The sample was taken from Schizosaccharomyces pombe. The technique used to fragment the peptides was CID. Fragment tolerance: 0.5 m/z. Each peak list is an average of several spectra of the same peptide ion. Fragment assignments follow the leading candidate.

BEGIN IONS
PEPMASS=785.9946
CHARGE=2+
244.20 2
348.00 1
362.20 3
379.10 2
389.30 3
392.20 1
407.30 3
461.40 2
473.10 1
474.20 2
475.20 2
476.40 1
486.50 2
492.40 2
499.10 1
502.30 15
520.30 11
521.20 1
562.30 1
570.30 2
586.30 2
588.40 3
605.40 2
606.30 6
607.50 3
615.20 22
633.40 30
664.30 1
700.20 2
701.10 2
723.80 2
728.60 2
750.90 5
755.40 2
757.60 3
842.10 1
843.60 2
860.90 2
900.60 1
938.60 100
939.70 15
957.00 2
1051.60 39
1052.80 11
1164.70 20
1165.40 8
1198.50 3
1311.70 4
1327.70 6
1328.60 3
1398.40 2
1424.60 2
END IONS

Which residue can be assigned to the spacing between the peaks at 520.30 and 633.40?
The gap equals 113.10 and corresponds to leucine or isoleucine (L/I), which has a residue mass of 113.08.

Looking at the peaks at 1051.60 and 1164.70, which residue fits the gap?
Measured gap 113.10 versus residue mass 113.08: a match to leucine or isoleucine (L/I).

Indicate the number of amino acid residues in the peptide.
A total of 14 residues.

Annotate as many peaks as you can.
389.30 → b4-H2O
407.30 → b4
486.50 → y4
502.30 → b5-H2O
520.30 → b5
521.20 → b5 isotope
605.40 → a6
615.20 → y5 or b6-H2O
633.40 → b6
700.20 → y12++
843.60 → b8
938.60 → y8
939.70 → y8 isotope
1051.60 → y9
1164.70 → y10
1198.50 → b11
1311.70 → b12
1327.70 → y11
1328.60 → y11 isotope

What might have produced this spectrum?
TAAYLIPILELLLK
Estimated confidence: 99%
Close rivals: none

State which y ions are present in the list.
y4, y8, y9, y10, y11 and y12.

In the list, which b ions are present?
b4, b5, b6, b8, b11 and b12.

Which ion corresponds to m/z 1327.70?
At m/z 1327.70: y11, corresponding to the last 11 residues (YLIPILELLLK), charge 1+.